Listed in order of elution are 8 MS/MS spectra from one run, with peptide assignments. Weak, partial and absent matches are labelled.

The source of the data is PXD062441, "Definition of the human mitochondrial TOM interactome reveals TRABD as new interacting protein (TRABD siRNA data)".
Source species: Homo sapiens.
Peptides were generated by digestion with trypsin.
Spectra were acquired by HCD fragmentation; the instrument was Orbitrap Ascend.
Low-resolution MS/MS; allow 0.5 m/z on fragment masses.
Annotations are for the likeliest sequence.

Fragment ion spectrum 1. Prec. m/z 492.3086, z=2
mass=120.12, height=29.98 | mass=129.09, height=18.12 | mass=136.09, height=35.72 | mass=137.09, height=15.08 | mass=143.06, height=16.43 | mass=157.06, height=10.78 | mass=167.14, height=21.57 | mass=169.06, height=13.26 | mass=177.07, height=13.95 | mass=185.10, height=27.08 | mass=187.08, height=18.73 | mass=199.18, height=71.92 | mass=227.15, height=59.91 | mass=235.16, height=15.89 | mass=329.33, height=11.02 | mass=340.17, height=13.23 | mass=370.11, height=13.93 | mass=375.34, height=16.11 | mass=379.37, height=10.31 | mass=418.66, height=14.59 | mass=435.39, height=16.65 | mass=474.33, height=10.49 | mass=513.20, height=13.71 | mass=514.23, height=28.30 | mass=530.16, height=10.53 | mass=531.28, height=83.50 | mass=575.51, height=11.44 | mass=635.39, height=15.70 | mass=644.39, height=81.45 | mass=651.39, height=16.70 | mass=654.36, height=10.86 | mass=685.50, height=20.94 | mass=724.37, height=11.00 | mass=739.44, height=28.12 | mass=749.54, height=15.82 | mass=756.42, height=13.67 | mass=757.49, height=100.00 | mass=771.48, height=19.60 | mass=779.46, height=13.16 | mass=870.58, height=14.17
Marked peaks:
mz,ion
167.14,y1-18
185.10,y1
199.18,a2
227.15,b2
340.17,b3
379.37,y7(2+)
435.39,b4-18
474.33,y4
514.23,y5-17
531.28,y5
644.39,y6
739.44,y7-18
757.49,y7
771.48,a8
870.58,y8
Best match: LLIIGTTSR[Label:13C(6)15N(4)] 0.99
Mods: a heavy SILAC label on R9; Formula: C37[13C]6H80N8[15N]4O13; Protein: Vesicle-fusing ATPase (NSF, P46459); Protein positions: 640-648; Neutral mass: 982.603 Da

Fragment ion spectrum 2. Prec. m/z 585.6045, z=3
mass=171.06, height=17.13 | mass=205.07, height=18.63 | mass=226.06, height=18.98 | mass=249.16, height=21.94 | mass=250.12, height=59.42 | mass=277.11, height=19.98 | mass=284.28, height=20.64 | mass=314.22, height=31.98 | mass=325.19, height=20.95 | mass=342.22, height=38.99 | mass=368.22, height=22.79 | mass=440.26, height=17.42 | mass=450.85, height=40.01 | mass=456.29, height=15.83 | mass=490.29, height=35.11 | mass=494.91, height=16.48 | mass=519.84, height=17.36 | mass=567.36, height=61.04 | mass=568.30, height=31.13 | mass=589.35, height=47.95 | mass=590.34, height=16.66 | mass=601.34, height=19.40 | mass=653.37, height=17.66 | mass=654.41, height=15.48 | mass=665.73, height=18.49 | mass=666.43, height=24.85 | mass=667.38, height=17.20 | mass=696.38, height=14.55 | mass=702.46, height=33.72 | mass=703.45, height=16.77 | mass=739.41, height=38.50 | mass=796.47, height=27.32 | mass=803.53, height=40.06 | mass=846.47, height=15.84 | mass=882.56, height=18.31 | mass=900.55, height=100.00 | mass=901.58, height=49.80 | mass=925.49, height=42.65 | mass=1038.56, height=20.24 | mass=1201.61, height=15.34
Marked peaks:
mz,ion
250.12,a2
277.11,y4(2+)
519.84,y8(2+)
601.34,y9(2+)
665.73,y10(2+) or b10(2+)
739.41,y11(2+)
796.47,y6
925.49,y7
1038.56,y8
1201.61,y9
Best match: [Carbamidomethyl]-GYFEYIEENKYSR 0.50; alternatively other 0.50
Neutral mass: 1753.792 Da

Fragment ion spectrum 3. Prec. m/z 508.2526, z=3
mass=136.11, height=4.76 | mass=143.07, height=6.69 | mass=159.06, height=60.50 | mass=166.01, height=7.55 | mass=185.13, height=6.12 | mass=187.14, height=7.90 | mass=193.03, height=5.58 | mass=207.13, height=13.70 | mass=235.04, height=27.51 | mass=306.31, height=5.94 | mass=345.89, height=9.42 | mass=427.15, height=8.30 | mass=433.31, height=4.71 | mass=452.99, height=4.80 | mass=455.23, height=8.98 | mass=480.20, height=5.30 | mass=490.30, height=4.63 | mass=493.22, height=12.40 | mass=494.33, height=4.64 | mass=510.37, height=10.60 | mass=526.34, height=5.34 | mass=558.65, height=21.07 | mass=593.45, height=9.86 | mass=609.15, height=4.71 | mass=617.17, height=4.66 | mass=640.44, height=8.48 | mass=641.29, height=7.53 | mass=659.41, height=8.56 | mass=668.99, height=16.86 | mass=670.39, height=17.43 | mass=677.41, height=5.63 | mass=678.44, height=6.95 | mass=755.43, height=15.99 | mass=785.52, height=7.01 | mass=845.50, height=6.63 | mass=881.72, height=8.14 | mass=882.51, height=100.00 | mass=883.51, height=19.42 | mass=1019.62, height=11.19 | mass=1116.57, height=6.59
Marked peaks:
mz,ion
136.11,imm Y
159.06,imm W
185.13,y1
187.14,b2
427.15,b8(2+)
510.37,y7(2+)
558.65,y8(2+)
640.44,y9(2+)
668.99,y10(2+)
670.39,y4
785.52,y5
882.51,y6
883.51,y6 M+1
1019.62,y7
1116.57,y8
Best match: SVGYPHPDWIWR[Label:13C(6)15N(4)] 0.99
Mods: a heavy SILAC label on R12; Formula: C67[13C]6H97N15[15N]4O17; Protein: Neuroplastin (NPTN, Q9Y639); Protein positions: 261-272; Neutral mass: 1521.736 Da

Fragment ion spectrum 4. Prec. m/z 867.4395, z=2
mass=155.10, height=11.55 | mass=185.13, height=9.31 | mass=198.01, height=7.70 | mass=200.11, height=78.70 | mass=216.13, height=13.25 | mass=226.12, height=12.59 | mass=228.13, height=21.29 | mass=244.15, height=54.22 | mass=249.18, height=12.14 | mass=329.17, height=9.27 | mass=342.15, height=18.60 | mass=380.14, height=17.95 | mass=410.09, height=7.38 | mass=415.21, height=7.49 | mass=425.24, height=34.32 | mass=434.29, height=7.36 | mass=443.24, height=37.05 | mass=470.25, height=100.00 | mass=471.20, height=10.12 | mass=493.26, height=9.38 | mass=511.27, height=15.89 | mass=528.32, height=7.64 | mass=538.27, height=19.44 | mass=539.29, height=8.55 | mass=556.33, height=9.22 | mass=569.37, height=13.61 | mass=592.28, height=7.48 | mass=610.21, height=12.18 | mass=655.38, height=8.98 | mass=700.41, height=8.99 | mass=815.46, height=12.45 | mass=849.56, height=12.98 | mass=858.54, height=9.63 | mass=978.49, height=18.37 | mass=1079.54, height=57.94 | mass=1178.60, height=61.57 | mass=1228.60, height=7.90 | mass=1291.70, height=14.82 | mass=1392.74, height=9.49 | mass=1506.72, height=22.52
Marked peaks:
mz,ion
200.11,a2
226.12,y2-18
228.13,b2
244.15,y2
342.15,b3
415.21,a4
425.24,b4-18
443.24,b4
470.25,y4
471.20,y4 M+1
528.32,a5
538.27,b5-18
556.33,b5
569.37,y5
655.38,b6
700.41,y6
815.46,y7
858.54,prec-18(2+)
978.49,y8
1079.54,y9
1178.60,y10
1291.70,y11
1392.74,y12
1506.72,y13
Best match: [Carbamidomethyl]-GINTLVTYDMVPEPK 0.65; alternatively other 0.35
Neutral mass: 1732.864 Da

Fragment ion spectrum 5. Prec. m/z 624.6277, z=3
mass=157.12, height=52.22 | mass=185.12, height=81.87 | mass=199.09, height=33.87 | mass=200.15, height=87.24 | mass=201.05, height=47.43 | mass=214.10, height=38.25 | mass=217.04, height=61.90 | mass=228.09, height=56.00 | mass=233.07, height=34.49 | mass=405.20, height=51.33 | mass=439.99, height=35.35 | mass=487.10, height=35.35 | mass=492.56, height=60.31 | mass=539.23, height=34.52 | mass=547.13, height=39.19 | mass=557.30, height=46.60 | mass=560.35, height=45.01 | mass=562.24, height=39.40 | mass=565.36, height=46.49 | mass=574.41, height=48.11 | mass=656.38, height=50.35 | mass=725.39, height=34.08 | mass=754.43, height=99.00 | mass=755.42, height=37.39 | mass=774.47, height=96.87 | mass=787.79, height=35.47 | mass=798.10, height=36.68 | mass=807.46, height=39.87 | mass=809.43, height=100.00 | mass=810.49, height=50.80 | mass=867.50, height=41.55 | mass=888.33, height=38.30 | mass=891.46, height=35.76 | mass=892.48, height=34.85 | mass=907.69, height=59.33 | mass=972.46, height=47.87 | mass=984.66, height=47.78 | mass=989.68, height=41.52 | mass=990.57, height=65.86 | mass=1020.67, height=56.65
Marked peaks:
mz,ion
217.04,a2
487.10,y8(2+)
565.36,y5
809.43,y7
810.49,y7 M+1
972.46,y8
Best match: DEPSVAAMVYPFTGDHK[Label:13C(6)15N(2)] 0.40; alternatively other 0.60
Neutral mass: 1870.861 Da

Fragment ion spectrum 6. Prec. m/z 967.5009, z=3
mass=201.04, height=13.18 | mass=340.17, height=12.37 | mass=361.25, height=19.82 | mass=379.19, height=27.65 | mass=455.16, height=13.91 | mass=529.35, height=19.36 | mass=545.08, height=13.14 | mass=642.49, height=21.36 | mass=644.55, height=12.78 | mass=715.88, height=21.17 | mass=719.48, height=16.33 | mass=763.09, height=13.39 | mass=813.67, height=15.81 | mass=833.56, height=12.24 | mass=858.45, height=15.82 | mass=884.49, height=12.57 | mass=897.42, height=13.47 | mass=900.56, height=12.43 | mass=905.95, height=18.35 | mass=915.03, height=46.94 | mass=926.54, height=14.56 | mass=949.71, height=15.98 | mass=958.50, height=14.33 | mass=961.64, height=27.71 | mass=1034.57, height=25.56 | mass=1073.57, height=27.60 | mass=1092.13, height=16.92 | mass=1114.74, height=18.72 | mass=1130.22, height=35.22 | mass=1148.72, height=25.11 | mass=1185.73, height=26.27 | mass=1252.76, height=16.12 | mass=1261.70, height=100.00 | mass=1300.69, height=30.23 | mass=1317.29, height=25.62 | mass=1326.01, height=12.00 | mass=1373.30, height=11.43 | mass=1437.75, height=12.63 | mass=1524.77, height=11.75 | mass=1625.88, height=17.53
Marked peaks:
mz,ion
361.25,b3-18
379.19,b3
529.35,y4
642.49,y5
719.48,y13(2+)
763.09,y14(2+)
813.67,y15(2+)
833.56,b7
858.45,b16(2+)
884.49,y25(3+)
926.54,y8
961.64,prec-18(3+)
1034.57,y20(2+)
1073.57,b21(2+)
1092.13,y21(2+)
1114.74,y10
1130.22,b22(2+)
1148.72,y22(2+)
1185.73,y11
1252.76,y24-18(2+)
1261.70,y24(2+)
1300.69,y12
1317.29,b25(2+) or y25-18(2+)
1326.01,y25(2+)
1437.75,y13
1524.77,y14
1625.88,y15
Best match: K[Label:13C(6)15N(2)]IEPELDGSAQVTSHDASTNGLINFIK[Label:13C(6)15N(2)] 0.99
Mods: a heavy SILAC label on K1 and a heavy SILAC label on K27; Formula: C113[13C]12H202N30[15N]4O44; Protein: Glucose-6-phosphate isomerase (GPI, P06744); Protein positions: 524-550; Neutral mass: 2899.481 Da

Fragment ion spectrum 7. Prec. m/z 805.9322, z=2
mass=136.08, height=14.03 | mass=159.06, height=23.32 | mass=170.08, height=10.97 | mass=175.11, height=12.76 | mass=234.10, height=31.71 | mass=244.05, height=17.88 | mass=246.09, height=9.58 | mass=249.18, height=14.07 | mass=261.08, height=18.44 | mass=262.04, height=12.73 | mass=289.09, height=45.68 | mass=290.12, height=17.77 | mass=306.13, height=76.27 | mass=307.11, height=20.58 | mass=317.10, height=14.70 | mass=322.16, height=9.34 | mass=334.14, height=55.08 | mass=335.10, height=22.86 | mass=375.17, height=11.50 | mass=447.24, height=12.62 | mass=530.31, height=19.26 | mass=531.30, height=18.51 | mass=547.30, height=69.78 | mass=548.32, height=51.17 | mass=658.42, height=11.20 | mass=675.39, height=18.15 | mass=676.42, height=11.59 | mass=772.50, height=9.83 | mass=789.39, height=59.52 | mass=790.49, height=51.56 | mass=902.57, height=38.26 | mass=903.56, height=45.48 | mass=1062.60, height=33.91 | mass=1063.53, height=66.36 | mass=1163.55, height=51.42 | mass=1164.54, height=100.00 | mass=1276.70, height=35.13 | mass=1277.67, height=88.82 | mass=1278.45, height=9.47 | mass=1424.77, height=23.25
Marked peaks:
mz,ion
136.08,imm Y
249.18,a2
317.10,y2-18
530.31,y4-17 or b5-18
547.30,y4
658.42,b6-18
789.39,b7
1063.53,y9
1163.55,b11
1276.70,b12
Best match: LYSPSQIGAFVLM[Carbamidomethyl]K 0.40; alternatively HAPIEQLARQGSFR as its M+1 isotope 0.05; alternatively other 0.55
Another sequence also explains some of the peaks.
Neutral mass: 1609.850 Da

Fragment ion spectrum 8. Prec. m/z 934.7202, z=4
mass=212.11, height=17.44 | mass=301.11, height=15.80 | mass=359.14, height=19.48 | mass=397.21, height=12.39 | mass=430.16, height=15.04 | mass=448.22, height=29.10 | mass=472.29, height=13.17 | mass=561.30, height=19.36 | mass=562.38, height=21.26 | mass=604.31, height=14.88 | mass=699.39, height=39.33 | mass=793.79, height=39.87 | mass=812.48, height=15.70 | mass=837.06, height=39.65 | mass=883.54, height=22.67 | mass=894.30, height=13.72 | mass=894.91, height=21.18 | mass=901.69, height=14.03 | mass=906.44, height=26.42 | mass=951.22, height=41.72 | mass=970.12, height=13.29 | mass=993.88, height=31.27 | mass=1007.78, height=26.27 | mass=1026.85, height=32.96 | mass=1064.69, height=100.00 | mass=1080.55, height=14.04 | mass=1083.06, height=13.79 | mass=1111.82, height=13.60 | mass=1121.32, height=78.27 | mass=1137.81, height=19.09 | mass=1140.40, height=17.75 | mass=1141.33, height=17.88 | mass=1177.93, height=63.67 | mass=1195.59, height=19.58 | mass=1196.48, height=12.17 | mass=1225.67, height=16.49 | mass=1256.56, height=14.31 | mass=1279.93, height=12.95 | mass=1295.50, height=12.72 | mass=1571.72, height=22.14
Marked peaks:
mz,ion
472.29,b4
562.38,y4
699.39,y5
812.48,y6
883.54,y7
970.12,b17(2+)
993.88,y26(3+)
1026.85,b18(2+) or y27(3+)
1083.06,b19(2+) or y19-18(2+)
1111.82,b20(2+)
1140.40,y20(2+)
1256.56,y10
1571.72,y13
Best match: IPNFWVTTFVNHPQVSALLGEEDEEALHYLTR[Label:13C(6)15N(4)] 0.90
Mods: a heavy SILAC label on R32; Formula: C165[13C]6H253N39[15N]4O51; Protein: Protein SET (SET, Q01105); Protein positions: 91-122; Neutral mass: 3734.852 Da